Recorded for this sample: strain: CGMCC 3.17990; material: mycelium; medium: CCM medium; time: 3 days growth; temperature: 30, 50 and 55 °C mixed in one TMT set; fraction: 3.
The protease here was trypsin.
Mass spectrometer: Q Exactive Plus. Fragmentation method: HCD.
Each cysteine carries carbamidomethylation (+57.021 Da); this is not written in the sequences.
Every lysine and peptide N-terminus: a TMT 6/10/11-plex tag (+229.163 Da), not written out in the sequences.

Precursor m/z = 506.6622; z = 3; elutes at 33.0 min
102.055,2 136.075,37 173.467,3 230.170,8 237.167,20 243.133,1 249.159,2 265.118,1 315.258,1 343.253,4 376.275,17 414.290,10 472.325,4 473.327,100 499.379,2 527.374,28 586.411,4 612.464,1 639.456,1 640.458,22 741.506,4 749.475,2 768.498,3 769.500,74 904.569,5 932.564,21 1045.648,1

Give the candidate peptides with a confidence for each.
IAIIEYLPK
Estimated confidence: 0.99

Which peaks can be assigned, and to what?
102.055 -> immonium E | 136.075 -> immonium Y | 230.170 -> whole tag | 237.167 -> y2++ | 243.133 -> int(IE) | 315.258 -> a1+ | 343.253 -> b1+ | 376.275 -> y1+ | 414.290 -> b2+ | 473.327 -> y2+ | 499.379 -> a3+ | 527.374 -> b3+ | 586.411 -> y3+ | 612.464 -> a4+ | 640.458 -> b4+ | 741.506 -> a5+ | 749.475 -> y4+ | 769.500 -> b5+ | 904.569 -> a6+ | 932.564 -> b6+ | 1045.648 -> b7+

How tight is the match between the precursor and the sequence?
The calculated m/z is 506.6618, so the error is +0.9 ppm.